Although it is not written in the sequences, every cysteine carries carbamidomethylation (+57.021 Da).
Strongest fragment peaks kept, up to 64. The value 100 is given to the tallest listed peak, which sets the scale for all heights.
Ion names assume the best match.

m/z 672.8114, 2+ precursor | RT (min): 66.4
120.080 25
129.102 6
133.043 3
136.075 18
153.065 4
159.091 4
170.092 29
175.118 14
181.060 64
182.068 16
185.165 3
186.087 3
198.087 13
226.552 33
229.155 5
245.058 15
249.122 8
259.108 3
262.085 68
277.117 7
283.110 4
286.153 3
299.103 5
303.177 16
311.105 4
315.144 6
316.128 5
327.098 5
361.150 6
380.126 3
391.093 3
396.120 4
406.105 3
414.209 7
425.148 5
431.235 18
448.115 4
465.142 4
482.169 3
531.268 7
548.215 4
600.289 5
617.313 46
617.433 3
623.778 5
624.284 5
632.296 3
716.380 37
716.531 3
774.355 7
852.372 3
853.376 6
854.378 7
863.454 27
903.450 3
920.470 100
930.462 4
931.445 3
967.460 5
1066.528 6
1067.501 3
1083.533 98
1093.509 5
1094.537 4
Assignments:
- 175.118: y1
- 303.177: y3
- 431.235: y4
- 617.313: y5
- 716.380: y6
- 863.454: y7
- 920.470: y8
- 1083.533: y9
- 262.085: b2
- 425.148: b3
- 482.169: b4
- 286.153: y3-NH3
- 414.209: y4-NH3
- 600.289: y5-NH3
- 903.450: y8-NH3
- 198.087: b2-CH4SO
- 245.058: b2-NH3
- 361.150: b3-CH4SO
- 465.142: b4-NH3
- 186.087: internal QG
- 283.110: internal M(+15.99)Y-CO
- 311.105: internal M(+15.99)Y
- 315.144: internal WQ
- 120.080: Imm-F
- 136.075: Imm-Y
- 159.091: Imm-W
Best candidate: NM(+15.99)YGFVWQGAR, 99%
PTMs: oxidation on M2
Calculated mass: 1343.6081 Da
Error: +0.1 ppm
Explained intensity: 65%
Cleavages seen: 8 of 10
Source protein: ABC transporter substrate-binding protein (CBS1_00235, A0ABX5QVM0)
Position in protein: 175-185
Observed mass: 1343.608 Da

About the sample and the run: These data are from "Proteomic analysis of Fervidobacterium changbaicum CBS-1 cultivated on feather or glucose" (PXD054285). Sample from Fervidobacterium changbaicum. Conditions of this sample: strain: CBS-1; genome: CP026721. Protein cleavage by trypsin. MS/MS acquired on Orbitrap Exploris 480.